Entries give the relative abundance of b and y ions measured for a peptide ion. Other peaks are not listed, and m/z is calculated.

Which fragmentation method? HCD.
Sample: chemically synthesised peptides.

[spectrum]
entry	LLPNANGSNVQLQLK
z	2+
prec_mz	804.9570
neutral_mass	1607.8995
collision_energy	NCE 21
# m/z;相対強度;帰属
227.175;2;b2
509.308;1;b5
629.398;1;y5
691.873;100;y13(2+)
748.415;2;y14(2+)
986.563;1;y9
1100.606;2;y10
1382.739;2;y13

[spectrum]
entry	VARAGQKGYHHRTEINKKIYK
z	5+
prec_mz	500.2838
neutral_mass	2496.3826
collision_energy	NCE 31
# m/z;相対強度;帰属
147.113;47;y1
171.113;10;b2
228.140;2;b5(2+)
276.181;8;y4(2+)
292.169;9;b6(2+)
310.176;36;y2
311.175;6;b9(3+)
327.214;5;b3
356.217;3;b7(2+)
384.727;6;b8(2+)
398.251;3;b4
423.260;26;y3
453.792;3;y7(2+)
454.581;2;b12(3+)
455.272;12;b5
466.259;3;b9(2+)
477.281;11;y11(3+)
488.264;5;b13(3+)
522.967;19;y12(3+)
531.278;30;b14(3+)
534.789;18;b10(2+)
551.355;19;y4
568.973;7;b15(3+)
577.321;12;y13(3+)
583.331;35;b6
596.329;100;y14(3+)
606.987;19;b16(3+)
639.027;14;y15(3+)
649.685;18;b17(3+)
679.450;4;y5
681.369;3;b12(2+)
692.384;5;b18(3+)
711.426;11;b7
715.417;15;y11(2+)
783.947;4;y12(2+)

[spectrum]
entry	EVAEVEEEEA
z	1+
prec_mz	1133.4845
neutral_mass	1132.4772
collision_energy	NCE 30
# m/z;相対強度;帰属
219.098;6;y2
229.118;46;b2
300.155;64;b3
348.140;3;y3
429.198;100;b4
477.183;3;y4
528.266;27;b5
606.225;2;y5
657.309;18;b6
786.352;12;b7
915.394;7;b8

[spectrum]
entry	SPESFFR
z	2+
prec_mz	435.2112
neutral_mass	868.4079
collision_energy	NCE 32
# m/z;相対強度;帰属
175.119;21;y1
185.092;27;b2
314.135;9;b3
322.187;13;y2
391.695;60;y6(2+)
469.256;16;y3
556.288;96;y4
685.330;100;y5
695.304;2;b6
782.383;11;y6

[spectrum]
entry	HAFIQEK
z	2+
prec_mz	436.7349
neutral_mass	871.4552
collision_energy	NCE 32
# m/z;相対強度;帰属
147.113;37;y1
209.103;100;b2
276.155;31;y2
356.172;55;b3
404.214;19;y3
469.256;47;b4
517.298;21;y4
597.314;20;b5
664.366;35;y5
726.357;10;b6
735.404;52;y6

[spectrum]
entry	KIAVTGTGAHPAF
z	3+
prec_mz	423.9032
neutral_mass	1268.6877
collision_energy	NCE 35
# m/z;相対強度;帰属
166.086;90;y1
236.121;3;y4(2+)
237.123;20;y2
242.186;11;b2
313.223;41;b3
334.176;100;y3
350.674;6;y7(2+)
379.185;5;y8(2+)
412.292;59;b4
468.767;5;b10(2+)
471.235;14;y4
479.243;11;y10(2+)
513.340;9;b5
542.272;9;y5
570.361;21;b6
571.304;3;y12(2+)
599.294;60;y6
700.341;10;y7
757.363;15;y8
799.467;4;b9

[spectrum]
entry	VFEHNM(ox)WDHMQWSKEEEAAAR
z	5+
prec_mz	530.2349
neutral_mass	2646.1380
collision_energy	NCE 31
# m/z;相対強度;帰属
175.119;29;y1
246.156;31;y2
247.144;7;b2
317.193;49;y3
388.183;7;y7(2+)
388.230;100;y4
452.230;21;y8(2+)
495.746;22;y9(2+)
517.273;75;y5
524.912;24;y13(3+)
563.255;7;y14(3+)
588.786;36;y10(2+)
625.281;6;y15(3+)
646.315;91;y6
652.815;22;y11(2+)
712.307;32;y17(3+)
718.335;28;y12(2+)
757.993;38;y18(3+)
775.358;83;y7
786.865;17;y13(2+)
801.337;8;b19(3+)
844.378;7;y14(2+)
903.453;8;y8
937.418;7;y15(2+)
990.485;17;y9
1176.564;5;y10

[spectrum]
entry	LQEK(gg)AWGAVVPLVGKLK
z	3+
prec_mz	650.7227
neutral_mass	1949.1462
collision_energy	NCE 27
# m/z;相対強度;帰属
147.113;4;y1
242.150;10;b2
260.197;2;y2
371.193;4;b3
377.763;38;y7(2+)
388.292;2;y3
427.297;6;y8(2+)
435.727;1;b6(2+)
445.313;6;y4
499.756;16;b8(2+)
544.382;6;y5
549.291;15;b9(2+)
598.825;4;b10(2+)
613.330;4;b4
633.900;2;y12(2+)
657.466;5;y6
669.419;2;y13(2+)
684.367;7;b5
754.519;100;y7
790.488;4;y14(2+)
845.986;2;b15(2+)
853.587;15;y8
855.009;9;y15(2+)
870.447;5;b6
927.468;4;b7
952.655;7;y9
998.505;17;b8
1080.714;4;y11
1097.574;20;b9
1196.642;8;b10

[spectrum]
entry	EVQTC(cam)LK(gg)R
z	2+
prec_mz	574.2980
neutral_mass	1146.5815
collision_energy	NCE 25
# m/z;相対強度;帰属
175.119;20;y1
229.118;16;b2
357.177;16;b3
396.213;5;y5(2+)
417.257;22;y2
458.225;5;b4
460.243;63;y6(2+)
509.777;9;y7(2+)
530.341;25;y3
690.372;48;y4
791.419;100;y5
919.478;55;y6
973.477;6;b7

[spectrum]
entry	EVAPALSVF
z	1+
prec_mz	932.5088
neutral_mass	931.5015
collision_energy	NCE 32
# m/z;相対強度;帰属
166.086;8;y1
229.118;38;b2
265.155;26;y2
300.155;44;b3
352.187;8;y3
397.208;64;b4
465.271;13;y4
468.245;67;b5
536.308;13;y5
581.329;38;b6
633.361;100;y6
668.361;26;b7
704.398;18;y7
767.430;3;b8

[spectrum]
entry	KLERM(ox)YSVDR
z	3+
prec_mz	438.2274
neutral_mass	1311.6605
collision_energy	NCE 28
# m/z;相対強度;帰属
175.119;15;y1
290.146;2;y2
389.214;6;y3
462.734;1;b7(2+)
471.727;6;y7(2+)
476.246;9;y4
536.248;45;y8(2+)
569.782;4;b9(2+)
592.790;100;y9(2+)
639.310;4;y5

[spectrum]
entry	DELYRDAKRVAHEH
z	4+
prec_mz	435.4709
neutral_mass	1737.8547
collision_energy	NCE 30
# m/z;相対強度;帰属
156.077;38;y1
245.077;19;b2
285.119;5;y2
316.510;26;y8(3+)
374.696;2;y6(2+)
406.887;7;y10(3+)
438.744;4;y7(2+)
461.241;49;y11(3+)
474.262;10;y8(2+)
485.588;3;b12(3+)
498.936;100;y12(3+)
528.602;2;b13(3+)
531.776;3;y9(2+)
541.950;20;y13(3+)
677.325;2;b5
727.879;2;b12(2+)
792.352;3;b6